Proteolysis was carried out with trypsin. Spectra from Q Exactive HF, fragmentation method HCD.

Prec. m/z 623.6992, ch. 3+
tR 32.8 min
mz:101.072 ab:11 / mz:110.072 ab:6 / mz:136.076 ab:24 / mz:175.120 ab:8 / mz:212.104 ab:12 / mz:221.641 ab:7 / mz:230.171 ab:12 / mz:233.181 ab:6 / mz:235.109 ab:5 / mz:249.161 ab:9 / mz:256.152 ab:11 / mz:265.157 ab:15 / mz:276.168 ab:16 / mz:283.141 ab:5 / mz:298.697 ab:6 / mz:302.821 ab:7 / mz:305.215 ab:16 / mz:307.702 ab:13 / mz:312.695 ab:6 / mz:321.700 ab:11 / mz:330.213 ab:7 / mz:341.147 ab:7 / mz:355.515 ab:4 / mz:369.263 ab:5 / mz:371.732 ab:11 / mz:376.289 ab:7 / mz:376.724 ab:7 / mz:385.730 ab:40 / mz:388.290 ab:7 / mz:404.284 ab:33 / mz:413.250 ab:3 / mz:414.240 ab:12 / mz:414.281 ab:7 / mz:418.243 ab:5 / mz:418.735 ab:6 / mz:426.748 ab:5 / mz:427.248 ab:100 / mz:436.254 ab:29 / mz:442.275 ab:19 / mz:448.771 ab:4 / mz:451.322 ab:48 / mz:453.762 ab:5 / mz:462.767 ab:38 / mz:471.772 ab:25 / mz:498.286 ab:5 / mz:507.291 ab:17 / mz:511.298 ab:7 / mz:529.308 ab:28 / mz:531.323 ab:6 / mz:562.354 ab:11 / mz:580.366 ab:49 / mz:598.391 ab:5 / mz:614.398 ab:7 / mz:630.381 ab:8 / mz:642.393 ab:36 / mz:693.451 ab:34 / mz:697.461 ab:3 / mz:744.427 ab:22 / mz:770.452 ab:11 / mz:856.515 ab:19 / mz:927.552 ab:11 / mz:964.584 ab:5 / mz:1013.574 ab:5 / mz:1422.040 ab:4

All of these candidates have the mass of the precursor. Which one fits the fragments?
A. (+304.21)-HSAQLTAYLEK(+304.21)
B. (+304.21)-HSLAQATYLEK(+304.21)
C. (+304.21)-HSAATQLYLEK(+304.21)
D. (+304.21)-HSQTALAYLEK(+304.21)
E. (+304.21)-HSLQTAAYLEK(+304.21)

Option: E; peptide: (+304.21)-HSLQTAAYLEK(+304.21). Matched b and y ions stand at 12 for A, 12 for B, 10 for C, 12 for D and 17 for E.

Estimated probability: 0.99
Matched peaks: b5-H2O^2 at 427.248; y2 at 580.366; y1 at 451.322; b4^2 at 385.730; b6-H2O^2 at 462.767; b3 at 642.393; y3 at 693.451; b5^2 at 436.254; b2 at 529.308; b6^2 at 471.772; immonium Y at 136.076; b1 at 442.275; y4 at 856.515; b7^2 at 507.291; tag ion at 305.215; b2^2 at 265.157; b2-H2O^2 at 256.152; immonium Q at 101.072; b3^2 at 321.700; y5 at 927.552; y2-H2O at 562.354; b4 at 770.452; b2-H2O at 511.298; a3 at 614.398; b1^2 at 221.641; a1 at 414.281; b4-H2O^2 at 376.724; b3-H2O^2 at 312.695; immonium H at 110.072; b7 at 1013.574; b7-H2O^2 at 498.286; internal AY at 235.109